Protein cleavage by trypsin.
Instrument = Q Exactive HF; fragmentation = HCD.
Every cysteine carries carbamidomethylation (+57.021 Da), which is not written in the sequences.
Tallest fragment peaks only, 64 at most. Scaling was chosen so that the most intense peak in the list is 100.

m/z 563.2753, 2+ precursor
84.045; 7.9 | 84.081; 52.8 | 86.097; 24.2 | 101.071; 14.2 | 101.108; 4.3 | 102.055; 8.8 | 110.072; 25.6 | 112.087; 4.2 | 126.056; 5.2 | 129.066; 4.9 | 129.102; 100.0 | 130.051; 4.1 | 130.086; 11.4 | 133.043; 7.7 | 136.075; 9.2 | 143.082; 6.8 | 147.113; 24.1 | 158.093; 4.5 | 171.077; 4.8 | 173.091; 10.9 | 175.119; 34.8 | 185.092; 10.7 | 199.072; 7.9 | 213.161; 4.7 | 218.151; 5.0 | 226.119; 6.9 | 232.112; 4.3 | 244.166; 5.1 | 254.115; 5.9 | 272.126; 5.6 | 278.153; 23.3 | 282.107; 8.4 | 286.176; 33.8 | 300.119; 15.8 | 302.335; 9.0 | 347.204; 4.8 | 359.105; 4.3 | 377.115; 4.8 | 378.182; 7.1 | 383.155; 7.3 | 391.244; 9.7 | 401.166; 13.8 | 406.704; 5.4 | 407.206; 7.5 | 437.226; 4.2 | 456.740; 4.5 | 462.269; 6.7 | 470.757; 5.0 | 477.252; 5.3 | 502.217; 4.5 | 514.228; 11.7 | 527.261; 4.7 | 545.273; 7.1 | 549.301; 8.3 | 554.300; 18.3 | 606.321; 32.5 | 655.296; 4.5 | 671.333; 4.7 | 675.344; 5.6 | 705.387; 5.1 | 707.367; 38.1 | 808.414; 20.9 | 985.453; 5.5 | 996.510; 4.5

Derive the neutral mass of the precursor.
1124.536 Da, calculated as (m/z − 1.00728) × 2.

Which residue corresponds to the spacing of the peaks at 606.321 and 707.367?
Delta = 101.046; match: threonine (T) (residue mass 101.048).

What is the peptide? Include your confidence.
[Acetyl]-SSTTTGSSTVR (prob. 0.99)

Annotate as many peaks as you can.
707.367 [y7] | 175.119 [y1] | 606.321 [y6] | 808.414 [y8] | 300.119 [b3-H2O] | 401.166 [b4-H2O] | 102.055 [a1] | 549.301 [y5] | 199.072 [b2-H2O] | 462.269 [y4] | 502.217 [b5-H2O] | 158.093 [y1-NH3] | 996.510 [y10] | 112.087 [immonium R-NH3] | 130.051 [b1]

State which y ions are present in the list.
y1, y4, y5, y6, y7, y8 and y10.